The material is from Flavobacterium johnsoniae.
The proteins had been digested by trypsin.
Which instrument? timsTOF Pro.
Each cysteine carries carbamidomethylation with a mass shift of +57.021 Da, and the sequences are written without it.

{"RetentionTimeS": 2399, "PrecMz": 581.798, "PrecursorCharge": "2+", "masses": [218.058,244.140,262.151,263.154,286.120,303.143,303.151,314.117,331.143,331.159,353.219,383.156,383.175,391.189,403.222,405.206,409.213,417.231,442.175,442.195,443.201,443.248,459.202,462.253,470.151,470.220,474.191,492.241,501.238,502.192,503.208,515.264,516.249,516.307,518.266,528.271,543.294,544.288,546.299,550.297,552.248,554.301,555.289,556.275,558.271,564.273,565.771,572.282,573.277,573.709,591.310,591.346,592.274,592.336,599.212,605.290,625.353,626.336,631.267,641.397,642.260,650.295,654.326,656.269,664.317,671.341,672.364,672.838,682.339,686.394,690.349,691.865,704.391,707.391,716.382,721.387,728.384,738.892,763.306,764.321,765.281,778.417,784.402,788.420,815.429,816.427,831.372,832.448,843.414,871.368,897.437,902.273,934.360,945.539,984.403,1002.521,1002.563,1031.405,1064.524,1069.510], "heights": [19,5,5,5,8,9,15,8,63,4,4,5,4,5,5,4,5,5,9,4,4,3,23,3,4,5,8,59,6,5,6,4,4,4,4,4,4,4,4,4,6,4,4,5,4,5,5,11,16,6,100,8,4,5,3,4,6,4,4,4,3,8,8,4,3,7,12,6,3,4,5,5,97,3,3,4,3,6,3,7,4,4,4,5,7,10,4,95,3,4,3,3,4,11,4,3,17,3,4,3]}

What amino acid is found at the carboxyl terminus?
R (arginine).

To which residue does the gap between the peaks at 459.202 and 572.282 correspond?
That is a gap of 113.080, so it matches leucine or isoleucine (L/I) (residue mass 113.084).

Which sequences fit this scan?
CGIQLVTESR (secure, 99%)

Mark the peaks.
| m/z | ion |
|---|---|
| 591.310 | y5 |
| 704.391 | y6 |
| 832.448 | y7 |
| 331.143 | b3 |
| 492.241 | y4 |
| 459.202 | b4 |
| 218.058 | b2 |
| 1002.563 | y9 |
| 573.277 | p-NH3^2 |
| 303.151 | a3 |
| 572.282 | b5 |
| 945.539 | y8 |
| 442.175 | b4-NH3 |
| 654.326 | b6-NH3 |
| 815.429 | y7-NH3 |
| 244.140 | y2-H2O |
| 391.189 | y3 |
| 262.151 | y2 |
| 544.288 | a5 |
| 686.394 | y6-H2O |
| 443.248 | internal-LVTE |

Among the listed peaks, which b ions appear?
b2, b3, b4 and b5.

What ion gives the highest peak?
The peak at m/z 591.310 is assigned to y5, which represents the last 5 residues (VTESR), charge 1+.

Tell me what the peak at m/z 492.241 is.
m/z 492.241 is identified as y4, representing the last 4 residues (TESR), charge 1+.

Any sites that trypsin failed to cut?
No missed sites.